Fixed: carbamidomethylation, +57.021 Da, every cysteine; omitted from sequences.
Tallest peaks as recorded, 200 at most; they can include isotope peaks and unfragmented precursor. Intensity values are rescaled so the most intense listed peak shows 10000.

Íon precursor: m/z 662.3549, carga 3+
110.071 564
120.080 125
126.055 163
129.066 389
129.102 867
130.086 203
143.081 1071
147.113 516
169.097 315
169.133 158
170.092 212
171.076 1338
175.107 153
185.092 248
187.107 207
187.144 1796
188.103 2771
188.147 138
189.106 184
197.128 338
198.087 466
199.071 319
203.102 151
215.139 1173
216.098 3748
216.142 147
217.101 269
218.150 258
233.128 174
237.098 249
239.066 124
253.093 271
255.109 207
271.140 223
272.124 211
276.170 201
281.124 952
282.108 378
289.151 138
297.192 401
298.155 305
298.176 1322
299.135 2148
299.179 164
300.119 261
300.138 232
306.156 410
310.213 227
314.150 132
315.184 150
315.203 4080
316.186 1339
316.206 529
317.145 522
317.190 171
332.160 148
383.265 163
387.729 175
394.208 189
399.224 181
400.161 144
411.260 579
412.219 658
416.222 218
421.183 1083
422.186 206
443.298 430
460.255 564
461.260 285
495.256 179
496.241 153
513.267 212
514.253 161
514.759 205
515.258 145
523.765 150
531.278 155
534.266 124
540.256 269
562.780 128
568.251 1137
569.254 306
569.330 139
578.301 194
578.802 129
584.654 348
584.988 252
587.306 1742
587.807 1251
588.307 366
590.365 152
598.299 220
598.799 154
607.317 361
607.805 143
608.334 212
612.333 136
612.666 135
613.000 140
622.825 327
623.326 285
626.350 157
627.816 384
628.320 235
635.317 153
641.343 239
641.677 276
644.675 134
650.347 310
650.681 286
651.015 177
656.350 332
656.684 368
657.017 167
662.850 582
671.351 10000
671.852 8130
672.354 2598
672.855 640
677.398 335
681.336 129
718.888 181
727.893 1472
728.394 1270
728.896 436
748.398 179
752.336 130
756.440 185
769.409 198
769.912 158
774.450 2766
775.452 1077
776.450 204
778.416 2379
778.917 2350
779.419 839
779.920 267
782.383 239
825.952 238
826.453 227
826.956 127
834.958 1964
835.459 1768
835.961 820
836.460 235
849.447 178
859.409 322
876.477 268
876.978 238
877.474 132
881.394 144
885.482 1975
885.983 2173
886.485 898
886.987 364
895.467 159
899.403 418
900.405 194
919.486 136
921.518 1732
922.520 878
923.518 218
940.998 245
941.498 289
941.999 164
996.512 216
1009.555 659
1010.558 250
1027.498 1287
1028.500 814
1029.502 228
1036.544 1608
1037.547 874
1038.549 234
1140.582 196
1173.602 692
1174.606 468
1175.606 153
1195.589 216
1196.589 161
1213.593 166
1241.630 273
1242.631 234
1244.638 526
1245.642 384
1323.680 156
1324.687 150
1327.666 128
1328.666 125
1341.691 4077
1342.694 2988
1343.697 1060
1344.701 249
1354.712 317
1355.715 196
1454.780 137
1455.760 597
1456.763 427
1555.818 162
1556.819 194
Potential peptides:
  NTTITIPAHDFPSFKPAK	0.99
Modifications: none
Calculated mass: 1984.0418 Da
Error: +0.5 ppm
Intensity explained: 81%
Bond coverage: 16 of 17
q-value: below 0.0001
Measured neutral mass: 1984.043 Da
Order not shown by the fragments: N1-T2
Explained peaks: y_1 +K = 147.113; y_2 +A = 218.150; y_3 +P = 315.203; y_4 +K = 443.298; y_5 +F = 590.365; y_6 +S = 677.398; y_7 +P = 774.450; y_7++ = 387.729; y_8 +F = 921.518; y_9 +D = 1036.544; y_10 +H = 1173.602; y_10++ = 587.306; y_11 +A = 1244.638; y_11++ = 622.825; y_12 +P = 1341.691; y_12++ = 671.351; y_13 +I = 1454.780; y_13++ = 727.893; y_14 +T = 1555.818; y_14++ = 778.416; y_15++ +I = 834.958; y_16++ +T = 885.482; b_2 +NT = 216.098; b_3 +T = 317.145; b_5 +IT = 531.278; y_1-H2O = 129.102; y_1-NH3 = 130.086; y_3-H2O = 297.192; y_3-NH3 = 298.176; y_7-H2O = 756.440; y_10-H2O++ = 578.301; y_12-H2O = 1323.680; y_13-H2O++ = 718.888; y_14-H2O++ = 769.409; y_15-H2O++ = 825.952; y_16-H2O++ = 876.477; b_2-H2O = 198.087; b_2-NH3 = 199.071; b_3-H2O = 299.135; b_3-NH3 = 300.119; b_4-H2O = 412.219; b_5-H2O = 513.267; b_5-NH3 = 514.253; b_6-H2O = 626.350; b_10-H2O++ = 523.765; a_2 = 188.103; a_3 = 289.151; precursor-H2O+++ = 656.350; PA internal = 169.097; TT-CO internal = 175.107; PS internal = 185.092; TI-CO internal = 187.144; TI-H2O internal = 197.128; TT internal = 203.102; TI internal = 215.139; HD internal = 253.093; FK internal = 276.170; PAH internal = 306.156; FPS-H2O internal = 314.150; TTI internal = 316.186; FPS internal = 332.160; HDF internal = 400.161; PAHD internal = 421.183; PSFK internal = 460.255; PAHDF internal = 568.251; imm(H) = 110.071; imm(F) = 120.080; TI-CO internal M+1 = 188.147; a_2 M+1 = 189.106; TI internal M+1 = 216.142; b_2 M+1 = 217.101; y_3-NH3 M+1 = 299.179; b_3-H2O M+1 = 300.138; y_3 M+1 = 316.206; TTI internal M+1 = 317.190; PAHD internal M+1 = 422.186; PSFK internal M+1 = 461.260; PAHDF internal M+1 = 569.254; y_10-H2O++ M+1 = 578.802; y_10++ M+1 = 587.807; y_10++ M+2 = 588.307; y_11++ M+1 = 623.326; precursor-H2O+++ M+1 = 656.684; precursor-H2O+++ M+2 = 657.017; y_12++ M+1 = 671.852; y_12++ M+2 = 672.354; y_12++ M+3 = 672.855; y_13++ M+1 = 728.394; y_13++ M+2 = 728.896; y_14-H2O++ M+1 = 769.912; y_7 M+1 = 775.452; y_7 M+2 = 776.450; y_14++ M+1 = 778.917; y_14++ M+2 = 779.419; y_14++ M+3 = 779.920; y_15-H2O++ M+1 = 826.453; y_15-H2O++ M+2 = 826.956; y_15++ M+1 = 835.459; y_15++ M+2 = 835.961; y_15++ M+3 = 836.460; y_16-H2O++ M+1 = 876.978; y_16-H2O++ M+2 = 877.474; y_16++ M+1 = 885.983; y_16++ M+2 = 886.485; y_16++ M+3 = 886.987; y_8 M+1 = 922.520; y_8 M+2 = 923.518; y_9 M+1 = 1037.547; y_9 M+2 = 1038.549; y_10 M+1 = 1174.606; y_10 M+2 = 1175.606; y_11 M+1 = 1245.642; y_12-H2O M+1 = 1324.687; y_12 M+1 = 1342.694; y_12 M+2 = 1343.697; y_12 M+3 = 1344.701; y_14 M+1 = 1556.819

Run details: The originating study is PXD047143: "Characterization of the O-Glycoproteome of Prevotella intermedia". The sample analysed here came from Prevotella intermedia ATCC 25611 = DSM 20706. Recorded for this sample: strain: ATCC 25611. Protease: trypsin. Spectra from Orbitrap Fusion Lumos.